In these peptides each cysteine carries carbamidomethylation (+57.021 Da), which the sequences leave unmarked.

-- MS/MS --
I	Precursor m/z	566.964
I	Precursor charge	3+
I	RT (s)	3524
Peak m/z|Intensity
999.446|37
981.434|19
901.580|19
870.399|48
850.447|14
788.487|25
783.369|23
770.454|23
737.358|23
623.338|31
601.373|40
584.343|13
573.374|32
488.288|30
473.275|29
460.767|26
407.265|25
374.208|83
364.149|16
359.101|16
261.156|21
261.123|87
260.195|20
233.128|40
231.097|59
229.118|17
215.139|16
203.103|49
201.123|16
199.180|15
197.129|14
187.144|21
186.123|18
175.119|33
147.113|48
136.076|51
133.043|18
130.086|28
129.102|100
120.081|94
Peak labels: 147.113 is y1, 260.195 is y2, 407.265 is y3, 623.338 is y5, 783.369 is y6, 870.399 is y7, 999.446 is y8, 488.288 is b4, 601.373 is b5, 129.102 is y1-18, 130.086 is y1-17, 981.434 is y8-18, 584.343 is b5-17, 573.374 is a5, 364.149 is int. SEF, 374.208 is int. PYI, 473.275 is int. VPYI, 120.081 is imm F, 133.043 is imm C(cam), 136.076 is imm Y
Peptide call: KVPYIVESCSEFLK
How sure: very strong
PTMs: only the fixed ones
Chemical formula: C78H123N17O23S
Monoisotopic mass: 1697.8698 Da
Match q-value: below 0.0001
Taxon: Dreissena polymorpha
Measured neutral mass: 1697.870 Da
Residues the ladder does not order: K1-Y4, S10-E11

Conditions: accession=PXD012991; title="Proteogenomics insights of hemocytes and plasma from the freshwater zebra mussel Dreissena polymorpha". The sample was taken from Dreissena polymorpha. For digestion, trypsin was used. The mass spectrometer used for acquisition was Q Exactive.